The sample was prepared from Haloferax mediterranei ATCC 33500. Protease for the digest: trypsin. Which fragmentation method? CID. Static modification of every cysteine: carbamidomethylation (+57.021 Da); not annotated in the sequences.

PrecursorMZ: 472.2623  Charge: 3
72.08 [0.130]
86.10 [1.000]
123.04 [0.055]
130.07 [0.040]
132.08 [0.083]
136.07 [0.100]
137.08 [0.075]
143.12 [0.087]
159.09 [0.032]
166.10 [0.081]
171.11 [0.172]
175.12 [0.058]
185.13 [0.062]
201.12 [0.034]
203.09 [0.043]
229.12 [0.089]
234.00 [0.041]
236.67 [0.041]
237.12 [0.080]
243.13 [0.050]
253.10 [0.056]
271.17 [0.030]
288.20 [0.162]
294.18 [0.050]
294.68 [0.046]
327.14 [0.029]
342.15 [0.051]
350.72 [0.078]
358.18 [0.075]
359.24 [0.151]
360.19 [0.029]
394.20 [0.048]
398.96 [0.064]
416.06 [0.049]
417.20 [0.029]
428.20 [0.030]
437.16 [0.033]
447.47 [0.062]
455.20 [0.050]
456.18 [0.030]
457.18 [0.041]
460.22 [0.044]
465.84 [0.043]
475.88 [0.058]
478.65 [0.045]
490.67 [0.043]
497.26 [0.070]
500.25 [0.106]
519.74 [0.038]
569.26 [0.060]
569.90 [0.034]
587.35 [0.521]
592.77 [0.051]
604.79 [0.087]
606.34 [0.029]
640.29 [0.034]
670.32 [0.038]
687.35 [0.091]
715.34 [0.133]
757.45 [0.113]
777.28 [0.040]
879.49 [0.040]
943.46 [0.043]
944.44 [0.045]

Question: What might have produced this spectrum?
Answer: WALESAGLDLALR
How sure: very high

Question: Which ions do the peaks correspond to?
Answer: L/I immonium (86.10) | int GL-CO (143.12) | int GL (171.11) | y1+ (175.12) | int AL (185.13) | int LD-CO (201.12) | int LD (229.12) | y4++ (236.67) | y2-NH3+ (271.17) | y2+ (288.20) | y5++ (294.18) | y6++ (350.72) | y3+ (359.24) | b4+ (500.25) | b5-H2O+ (569.26) | y5+ (587.35) | y12-NH3++ (606.34) | b7+ (715.34) | y7+ (757.45) | b9+ (943.46)

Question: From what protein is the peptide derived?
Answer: Enolase (HFX_2343, I3R720), residues 107 to 119.

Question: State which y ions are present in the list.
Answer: y1, y2, y3, y4, y5, y6 and y7.